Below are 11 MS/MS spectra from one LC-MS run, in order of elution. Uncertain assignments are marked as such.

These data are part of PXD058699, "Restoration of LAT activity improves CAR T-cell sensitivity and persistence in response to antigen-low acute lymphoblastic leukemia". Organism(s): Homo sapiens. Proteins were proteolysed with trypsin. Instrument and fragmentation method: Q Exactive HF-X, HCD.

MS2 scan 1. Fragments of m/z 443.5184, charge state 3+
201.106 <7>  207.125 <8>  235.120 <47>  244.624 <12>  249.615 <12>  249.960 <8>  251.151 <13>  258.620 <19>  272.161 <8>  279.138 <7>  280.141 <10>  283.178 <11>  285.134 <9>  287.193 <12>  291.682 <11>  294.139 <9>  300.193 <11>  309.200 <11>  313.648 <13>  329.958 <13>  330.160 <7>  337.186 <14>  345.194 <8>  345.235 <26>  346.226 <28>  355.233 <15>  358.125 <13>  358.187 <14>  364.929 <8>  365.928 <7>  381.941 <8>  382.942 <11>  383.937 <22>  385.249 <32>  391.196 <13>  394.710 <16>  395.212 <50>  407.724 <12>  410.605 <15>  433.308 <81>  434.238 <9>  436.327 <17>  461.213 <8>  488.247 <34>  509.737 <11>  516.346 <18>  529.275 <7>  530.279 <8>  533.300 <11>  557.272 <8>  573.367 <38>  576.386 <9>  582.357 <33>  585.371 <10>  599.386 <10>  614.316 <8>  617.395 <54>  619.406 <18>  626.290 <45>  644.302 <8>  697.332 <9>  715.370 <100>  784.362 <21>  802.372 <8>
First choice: GHPHSASS[+79.9663]PSER
Posterior probability: 0.80
Not ruled out: GHPHS[+79.9663]ASSPSER 0.05; GHPHSAS[+79.9663]SPSER 0.05
The doubt is over which residue is modified.
Precursor neutral mass: 1327.533 Da
Marked peaks (best match): 244.624: y4^2+, 249.615: b5-H2O^2+, 258.620: b5^2+, 279.138: y5-H3PO4^2+, 285.134: b6-H2O^2+, 294.139: b6^2+, 391.196: y3, 488.247: y4, 557.272: y5-H3PO4, 644.302: y6-H3PO4, 802.372: y8-H3PO4

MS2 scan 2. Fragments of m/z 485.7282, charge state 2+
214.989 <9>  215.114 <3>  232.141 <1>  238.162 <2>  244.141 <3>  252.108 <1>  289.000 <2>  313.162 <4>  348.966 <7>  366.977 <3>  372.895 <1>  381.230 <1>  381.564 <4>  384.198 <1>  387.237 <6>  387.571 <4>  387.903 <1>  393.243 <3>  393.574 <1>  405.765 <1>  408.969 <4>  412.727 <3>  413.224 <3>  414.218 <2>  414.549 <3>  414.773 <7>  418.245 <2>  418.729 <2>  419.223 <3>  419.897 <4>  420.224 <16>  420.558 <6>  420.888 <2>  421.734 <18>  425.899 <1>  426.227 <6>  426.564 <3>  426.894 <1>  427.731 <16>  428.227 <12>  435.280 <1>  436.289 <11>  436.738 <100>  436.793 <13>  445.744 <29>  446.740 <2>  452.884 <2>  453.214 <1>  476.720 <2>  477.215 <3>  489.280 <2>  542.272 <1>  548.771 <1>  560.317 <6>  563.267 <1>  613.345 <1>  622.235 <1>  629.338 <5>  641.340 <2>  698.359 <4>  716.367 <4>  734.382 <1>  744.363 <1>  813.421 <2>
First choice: RSS[+79.9663]AASVGR
Posterior probability: 0.98
Calculated mass: 969.4393 Da; Matched intensity: 39%; Bond coverage: 5 of 8; Precursor neutral mass: 969.442 Da; Residues the ladder does not order: R1-S2, S6-V7, G8-R9
Marked peaks: 215.114: y2-NH3, 232.141: y2, 244.141: b2, 313.162: b3-H3PO4, 384.198: b4-H3PO4, 418.245: y4, 436.738: precursor-H3PO4^2+, 476.720: precursor-H2O^2+, 477.215: precursor-NH3^2+, 489.280: y5, 542.272: b6-H3PO4, 560.317: y6, 622.235: b6-H2O, 629.338: y7-H3PO4, 641.340: b7-H3PO4, 698.359: b8-H3PO4, 716.367: y8-H3PO4

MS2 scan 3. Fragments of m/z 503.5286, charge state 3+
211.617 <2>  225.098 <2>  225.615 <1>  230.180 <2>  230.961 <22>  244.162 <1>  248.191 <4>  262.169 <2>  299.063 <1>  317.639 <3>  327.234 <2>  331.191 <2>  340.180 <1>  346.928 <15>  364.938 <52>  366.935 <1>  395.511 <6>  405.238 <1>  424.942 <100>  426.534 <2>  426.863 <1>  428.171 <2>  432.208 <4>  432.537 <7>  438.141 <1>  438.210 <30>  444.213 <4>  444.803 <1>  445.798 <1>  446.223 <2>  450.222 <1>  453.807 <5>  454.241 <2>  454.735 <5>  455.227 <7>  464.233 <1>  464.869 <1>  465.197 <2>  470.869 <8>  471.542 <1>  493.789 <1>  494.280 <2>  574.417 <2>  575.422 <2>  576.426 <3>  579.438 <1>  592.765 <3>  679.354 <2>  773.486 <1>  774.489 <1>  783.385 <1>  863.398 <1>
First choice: S[+79.9663]RSHS[+79.9663]DNDRFK
Posterior probability: 0.40
Not ruled out: SRS[+79.9663]HS[+79.9663]DNDRFK 0.20
The doubt is over which residue is modified.
Precursor neutral mass: 1507.564 Da
Marked peaks (best match): 225.615: b4-H3PO4^2+, 340.180: y5^2+, 432.208: y7-H3PO4^2+, 450.222: b4-H3PO4, 470.869: precursor-H3PO4^3+, 679.354: y5, 863.398: y7-H3PO4

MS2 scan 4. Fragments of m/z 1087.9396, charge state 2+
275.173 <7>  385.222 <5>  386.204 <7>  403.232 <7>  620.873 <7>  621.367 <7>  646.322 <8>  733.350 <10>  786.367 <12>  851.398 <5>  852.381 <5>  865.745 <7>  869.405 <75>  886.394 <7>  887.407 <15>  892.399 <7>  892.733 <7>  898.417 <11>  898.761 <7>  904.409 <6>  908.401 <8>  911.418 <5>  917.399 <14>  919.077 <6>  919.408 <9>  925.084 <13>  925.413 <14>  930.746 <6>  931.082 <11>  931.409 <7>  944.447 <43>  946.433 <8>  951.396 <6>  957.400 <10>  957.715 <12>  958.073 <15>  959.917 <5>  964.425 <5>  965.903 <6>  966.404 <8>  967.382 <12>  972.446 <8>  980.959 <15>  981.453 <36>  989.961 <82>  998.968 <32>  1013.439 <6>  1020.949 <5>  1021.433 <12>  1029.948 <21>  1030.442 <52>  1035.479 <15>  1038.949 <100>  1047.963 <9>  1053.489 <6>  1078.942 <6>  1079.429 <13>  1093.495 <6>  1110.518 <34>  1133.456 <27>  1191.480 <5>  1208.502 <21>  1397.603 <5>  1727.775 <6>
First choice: WGSQGNRT[+79.9663]PS[+79.9663]PNSNEQQK
Posterior probability: 0.98
Calculated mass: 2173.8579 Da; Matched intensity: 43%; Bond coverage: 7 of 17; Precursor neutral mass: 2173.865 Da; Residues the ladder does not order: W1-R7, P9-S10, P11-N12, N14-E15, Q17-K18
Marked peaks: 275.173: y2, 385.222: y3-H2O, 386.204: y3-NH3, 403.232: y3, 646.322: y5, 733.350: y6, 786.367: b7, 869.405: b8-H3PO4, 917.399: y16-H3PO4^2+, 944.447: y8, 965.903: b17-H3PO4^2+, 966.404: b17-H3PO4^2+ M+1, 967.382: b8, 1038.949: precursor-H3PO4^2+, 1078.942: precursor-H2O^2+, 1079.429: precursor-NH3^2+, 1110.518: y10-H3PO4, 1133.456: b10-H3PO4, 1191.480: y10-NH3, 1208.502: y10

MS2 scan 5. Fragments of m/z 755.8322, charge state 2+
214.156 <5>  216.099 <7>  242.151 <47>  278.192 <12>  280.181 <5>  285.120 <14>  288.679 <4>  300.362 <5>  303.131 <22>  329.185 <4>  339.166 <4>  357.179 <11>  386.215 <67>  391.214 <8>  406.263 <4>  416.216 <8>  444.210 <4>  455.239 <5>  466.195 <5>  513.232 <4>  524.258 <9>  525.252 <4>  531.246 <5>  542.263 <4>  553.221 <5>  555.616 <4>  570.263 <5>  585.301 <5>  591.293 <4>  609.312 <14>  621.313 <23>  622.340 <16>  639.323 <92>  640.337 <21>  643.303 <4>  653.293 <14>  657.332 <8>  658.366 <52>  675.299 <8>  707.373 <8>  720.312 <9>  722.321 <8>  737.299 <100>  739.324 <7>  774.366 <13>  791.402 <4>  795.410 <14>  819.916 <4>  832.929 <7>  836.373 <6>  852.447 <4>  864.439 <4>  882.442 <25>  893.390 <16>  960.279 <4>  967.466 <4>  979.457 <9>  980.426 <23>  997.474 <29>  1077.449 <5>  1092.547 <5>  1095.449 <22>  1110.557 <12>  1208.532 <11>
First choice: SSQLDSGVPSS[+79.9663]PGGR
Posterior probability: 0.98
Calculated mass: 1509.6461 Da; Matched intensity: 66%; Bond coverage: 8 of 14; Precursor neutral mass: 1509.650 Da; Residues the ladder does not order: S1-Q3, P9-S10, P12-R15
Marked peaks: 214.156: int. QL-CO, 216.099: int. SQ, 242.151: int. QL, 285.120: b3-H2O, 303.131: b3, 329.185: int. SQL, 357.179: int. QLD, 386.215: y4, 416.216: b4, 444.210: int. SQLD, 455.239: y5-H3PO4, 513.232: b5-H2O, 531.246: b5, 542.263: y6-H3PO4, 553.221: y5, 639.323: y7-H3PO4, 675.299: b7, 737.299: y7, 774.366: b8, 795.410: y9-H3PO4, 836.373: y8, 882.442: y10-H3PO4, 893.390: y9, 980.426: y10, 997.474: y11-H3PO4, 1077.449: y11-H2O, 1095.449: y11, 1110.557: y12-H3PO4, 1208.532: y12

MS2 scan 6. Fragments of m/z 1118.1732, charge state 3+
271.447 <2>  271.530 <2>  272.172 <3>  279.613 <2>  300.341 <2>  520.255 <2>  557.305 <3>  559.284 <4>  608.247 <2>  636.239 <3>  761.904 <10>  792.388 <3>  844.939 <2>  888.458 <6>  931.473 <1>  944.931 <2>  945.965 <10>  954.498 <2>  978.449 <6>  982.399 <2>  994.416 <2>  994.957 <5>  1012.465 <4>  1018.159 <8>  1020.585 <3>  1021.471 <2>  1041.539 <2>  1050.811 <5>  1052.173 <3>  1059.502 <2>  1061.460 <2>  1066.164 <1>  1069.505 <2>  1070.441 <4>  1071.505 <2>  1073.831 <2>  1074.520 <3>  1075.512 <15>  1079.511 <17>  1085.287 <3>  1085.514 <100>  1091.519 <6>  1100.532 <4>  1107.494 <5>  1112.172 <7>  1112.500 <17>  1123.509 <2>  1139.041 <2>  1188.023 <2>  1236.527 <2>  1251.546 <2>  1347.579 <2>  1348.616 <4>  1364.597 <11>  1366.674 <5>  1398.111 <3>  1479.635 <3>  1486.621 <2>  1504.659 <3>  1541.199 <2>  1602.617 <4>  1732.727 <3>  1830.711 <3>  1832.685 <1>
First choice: SDSIRPALNSPVERPS[+79.9663]SDQEEGETSAQTER
Posterior probability: 0.70
Not ruled out: SDSIRPALNSPVERPSS[+79.9663]DQEEGETSAQTER 0.15
The doubt is over which residue is modified.
Precursor neutral mass: 3351.498 Da
Marked peaks (best match): 559.284: b5, 761.904: b14^2+, 792.388: y7, 844.939: b16-H3PO4^2+, 888.458: b17-H3PO4^2+, 944.931: y17-H3PO4^2+, 945.965: b18-H3PO4^2+, 954.498: b9, 978.449: y9, 994.957: b18^2+, 1041.539: b10, 1050.811: y28^3+, 1074.520: b20-H3PO4^2+, 1085.514: precursor-H3PO4^3+, 1107.494: y10, 1112.172: precursor-H2O^3+, 1112.500: precursor-NH3^3+, 1123.509: b20^2+, 1139.041: b21-H3PO4^2+, 1188.023: b21^2+, 1236.527: y11, 1347.579: y12-NH3, 1348.616: y25-H3PO4^2+, 1364.597: y12, 1479.635: y13, 1732.727: y16-H3PO4, 1830.711: y16

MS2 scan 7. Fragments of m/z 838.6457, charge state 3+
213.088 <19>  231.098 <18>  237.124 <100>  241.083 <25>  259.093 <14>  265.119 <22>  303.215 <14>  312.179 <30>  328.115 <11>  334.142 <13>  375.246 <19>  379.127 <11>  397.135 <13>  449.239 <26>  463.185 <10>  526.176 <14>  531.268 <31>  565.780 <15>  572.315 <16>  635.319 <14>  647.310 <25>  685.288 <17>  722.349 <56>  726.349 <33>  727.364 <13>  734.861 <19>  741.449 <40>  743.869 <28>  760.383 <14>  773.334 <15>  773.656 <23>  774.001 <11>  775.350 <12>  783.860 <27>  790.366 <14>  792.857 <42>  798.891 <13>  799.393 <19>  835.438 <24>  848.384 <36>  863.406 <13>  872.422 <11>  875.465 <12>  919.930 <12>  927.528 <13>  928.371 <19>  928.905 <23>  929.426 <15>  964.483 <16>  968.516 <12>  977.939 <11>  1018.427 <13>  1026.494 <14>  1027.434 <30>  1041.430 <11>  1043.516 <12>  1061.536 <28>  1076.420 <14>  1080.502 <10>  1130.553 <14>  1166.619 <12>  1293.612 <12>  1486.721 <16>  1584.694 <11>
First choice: TYS[+79.9663]EC[+57.0215]EDGTYS[+79.9663]PEISWHHR
Posterior probability: 0.99
Calculated mass: 2512.9032 Da; Matched intensity: 44%; Bond coverage: 8 of 18; Precursor neutral mass: 2512.915 Da; Residues the ladder does not order: T1-Y2, S3-S11, H18-R19
Marked peaks: 237.124: a2, 265.119: b2, 312.179: y2, 334.142: b3-H3PO4, 449.239: y3, 463.185: b4-H3PO4, 531.268: y8^2+, 565.780: y9-H3PO4^2+, 635.319: y4, 647.310: y10-H3PO4^2+, 722.349: y5, 726.349: y12-H3PO4^2+, 783.860: y13-H3PO4^2+, 835.438: y6, 848.384: y14-H3PO4^2+, 964.483: y7, 1043.516: y8-H2O, 1061.536: y8, 1076.420: y17-H3PO4^2+, 1130.553: y9-H3PO4, 1293.612: y10-H3PO4

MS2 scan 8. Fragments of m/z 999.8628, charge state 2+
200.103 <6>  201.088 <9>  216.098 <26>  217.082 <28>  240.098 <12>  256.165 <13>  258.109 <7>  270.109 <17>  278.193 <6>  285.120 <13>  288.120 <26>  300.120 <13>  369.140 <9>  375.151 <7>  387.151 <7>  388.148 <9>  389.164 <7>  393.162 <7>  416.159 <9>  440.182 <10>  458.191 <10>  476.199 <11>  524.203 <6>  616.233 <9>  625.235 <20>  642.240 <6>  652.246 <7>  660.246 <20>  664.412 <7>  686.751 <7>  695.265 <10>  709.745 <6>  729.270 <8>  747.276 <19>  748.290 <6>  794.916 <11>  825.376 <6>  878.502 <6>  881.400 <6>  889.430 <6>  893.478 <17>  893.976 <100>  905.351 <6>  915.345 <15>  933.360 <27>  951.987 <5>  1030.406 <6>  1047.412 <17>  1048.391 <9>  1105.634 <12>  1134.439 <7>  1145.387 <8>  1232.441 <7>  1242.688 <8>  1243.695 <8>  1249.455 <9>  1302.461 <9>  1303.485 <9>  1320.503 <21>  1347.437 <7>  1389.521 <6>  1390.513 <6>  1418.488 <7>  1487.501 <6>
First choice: SGAMS[+79.9663]PM[+15.9949]SWNSDASTSEAS
Posterior probability: 0.80
Not ruled out: SGAMSPM[+15.9949]S[+79.9663]WNSDASTSEAS 0.10
The doubt is over which residue is modified.
Precursor neutral mass: 1997.711 Da
Marked peaks (best match): 216.098: b3, 288.120: y3-H2O, 375.151: y4-H2O, 388.148: int. NSDA, 393.162: y4, 416.159: b5-H3PO4, 476.199: y5-H2O, 660.246: b7-H3PO4, 747.276: b8-H3PO4, 933.360: b9-H3PO4, 1047.412: b10-H3PO4, 1134.439: b11-H3PO4, 1145.387: b10, 1249.455: b12-H3PO4, 1320.503: b13-H3PO4, 1347.437: b12, 1418.488: b13, 1487.501: b14-H2O

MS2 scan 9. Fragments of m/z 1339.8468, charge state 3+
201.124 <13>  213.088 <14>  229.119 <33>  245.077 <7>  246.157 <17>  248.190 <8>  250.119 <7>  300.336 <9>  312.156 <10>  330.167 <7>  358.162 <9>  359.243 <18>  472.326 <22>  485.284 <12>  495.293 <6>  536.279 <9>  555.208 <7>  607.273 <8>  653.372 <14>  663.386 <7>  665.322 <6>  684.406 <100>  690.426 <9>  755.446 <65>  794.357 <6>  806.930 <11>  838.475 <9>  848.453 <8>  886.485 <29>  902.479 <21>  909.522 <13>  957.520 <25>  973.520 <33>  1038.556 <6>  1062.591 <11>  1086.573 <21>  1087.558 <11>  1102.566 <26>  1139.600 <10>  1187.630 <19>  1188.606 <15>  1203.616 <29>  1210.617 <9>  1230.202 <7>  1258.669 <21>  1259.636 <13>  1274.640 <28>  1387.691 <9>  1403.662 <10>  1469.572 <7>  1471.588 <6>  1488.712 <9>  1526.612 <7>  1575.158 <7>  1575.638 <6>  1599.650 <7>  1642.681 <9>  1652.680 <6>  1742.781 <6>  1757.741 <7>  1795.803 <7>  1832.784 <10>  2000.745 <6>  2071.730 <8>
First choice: IDEPST[+79.9663]PYHSM[+15.9949]MGDDEDAC[+57.0215]S[+79.9663]DTEATEAMAPDILAR
Posterior probability: 0.20
Not ruled out: IDEPST[+79.9663]PYHSMM[+15.9949]GDDEDAC[+57.0215]S[+79.9663]DTEATEAMAPDILAR 0.20; IDEPST[+79.9663]PYHSMMGDDEDAC[+57.0215]S[+79.9663]DTEATEAM[+15.9949]APDILAR 0.10; IDEPST[+79.9663]PYHS[+79.9663]MMGDDEDAC[+57.0215]SDTEATEAM[+15.9949]APDILAR 0.05
The doubt is over which residue is modified.
Precursor neutral mass: 4016.519 Da
Marked peaks (best match): 201.124: a2, 213.088: int. PD, 229.119: b2, 245.077: int. DE, 246.157: y2, 330.167: a3, 358.162: b3, 359.243: y3, 472.326: y4, 684.406: y6, 755.446: y7, 886.485: y8, 957.520: y9, 1086.573: y10, 1187.630: y11, 1258.669: y12, 1387.691: y13

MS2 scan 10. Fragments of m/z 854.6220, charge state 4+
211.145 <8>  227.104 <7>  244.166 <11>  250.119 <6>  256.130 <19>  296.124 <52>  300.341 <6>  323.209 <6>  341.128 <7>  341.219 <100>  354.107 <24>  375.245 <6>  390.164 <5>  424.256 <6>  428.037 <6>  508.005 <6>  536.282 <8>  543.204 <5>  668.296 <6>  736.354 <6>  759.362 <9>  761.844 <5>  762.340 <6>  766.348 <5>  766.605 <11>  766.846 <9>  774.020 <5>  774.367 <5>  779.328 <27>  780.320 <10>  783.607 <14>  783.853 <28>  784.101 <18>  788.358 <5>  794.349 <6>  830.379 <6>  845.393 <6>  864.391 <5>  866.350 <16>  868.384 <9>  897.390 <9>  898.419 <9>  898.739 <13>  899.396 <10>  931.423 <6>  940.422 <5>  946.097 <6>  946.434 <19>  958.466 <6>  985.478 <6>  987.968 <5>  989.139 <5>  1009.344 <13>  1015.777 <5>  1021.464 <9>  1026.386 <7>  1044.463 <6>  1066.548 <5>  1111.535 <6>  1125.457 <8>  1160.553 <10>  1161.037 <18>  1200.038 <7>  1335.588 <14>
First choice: SVS[+79.9663]PESNDSISEELNHFKPIVC[+57.0215]SPC[+57.0215]T[+79.9663]PPK
Posterior probability: 0.60
Not ruled out: S[+79.9663]VSPESNDSISEELNHFKPIVC[+57.0215]SPC[+57.0215]T[+79.9663]PPK 0.25
The doubt is over which residue is modified.
Precursor neutral mass: 3414.459 Da
Marked peaks (best match): 211.145: int. PI, 227.104: int. PE, 244.166: y2, 256.130: b3-H3PO4, 323.209: y3-H2O, 341.219: y3, 354.107: b3, 390.164: y6^2+, 424.256: y4-H3PO4, 543.204: int. PESND, 668.296: y11^2+, 766.348: y26^4+, 766.605: y26^4+ M+1, 774.020: y19^3+, 779.328: y6, 866.350: y7, 931.423: y15^2+, 946.097: y24^3+, 946.434: y24^3+ M+1, 987.968: y16^2+, 1009.344: y8-NH3, 1021.464: y26^3+, 1026.386: y8, 1111.535: y19-H3PO4^2+, 1125.457: y9, 1335.588: y11

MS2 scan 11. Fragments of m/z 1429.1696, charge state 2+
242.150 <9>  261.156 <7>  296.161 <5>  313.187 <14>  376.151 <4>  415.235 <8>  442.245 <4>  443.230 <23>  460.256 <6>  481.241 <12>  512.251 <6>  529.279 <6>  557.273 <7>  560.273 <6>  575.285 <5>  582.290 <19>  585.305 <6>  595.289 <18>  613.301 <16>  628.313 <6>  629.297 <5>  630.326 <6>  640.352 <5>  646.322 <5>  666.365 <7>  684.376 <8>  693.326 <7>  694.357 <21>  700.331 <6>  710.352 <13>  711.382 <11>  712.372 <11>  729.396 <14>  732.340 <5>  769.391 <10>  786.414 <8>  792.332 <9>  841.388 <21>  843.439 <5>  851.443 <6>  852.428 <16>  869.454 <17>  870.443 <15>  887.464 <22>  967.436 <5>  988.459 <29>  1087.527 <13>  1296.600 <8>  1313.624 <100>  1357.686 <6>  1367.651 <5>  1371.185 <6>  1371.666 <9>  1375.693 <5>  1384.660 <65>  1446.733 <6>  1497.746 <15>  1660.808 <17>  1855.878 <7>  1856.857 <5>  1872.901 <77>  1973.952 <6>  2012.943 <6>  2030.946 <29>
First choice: QLAFS[+79.9663]TVGTPDYIAPEVFMQTGYNK
Posterior probability: 0.65
Not ruled out: QLAFST[+79.9663]VGTPDYIAPEVFMQTGYNK 0.35
The doubt is over which residue is modified.
Precursor neutral mass: 2856.325 Da
Marked peaks (best match): 242.150: b2, 261.156: y2, 296.161: b3-NH3, 313.187: b3, 376.151: int. PDY, 442.245: b4-H2O, 443.230: b4-NH3, 460.256: b4, 481.241: y4, 529.279: b5-H3PO4, 560.273: int. PDYIA, 582.290: y5, 630.326: b6-H3PO4, 693.326: y6-NH3, 710.352: y6, 729.396: b7-H3PO4, 732.340: int. PEVFMQ, 786.414: b8-H3PO4, 841.388: y7, 887.464: b9-H3PO4, 967.436: b9-H2O, 988.459: y8, 1087.527: y9, 1296.600: y11-NH3, 1313.624: y11, 1375.693: b13-H3PO4, 1384.660: y12, 1446.733: b14-H3PO4, 1497.746: y13, 1660.808: y14, 1855.878: y16-NH3, 1872.901: y16, 1973.952: y17, 2012.943: y18-H2O, 2030.946: y18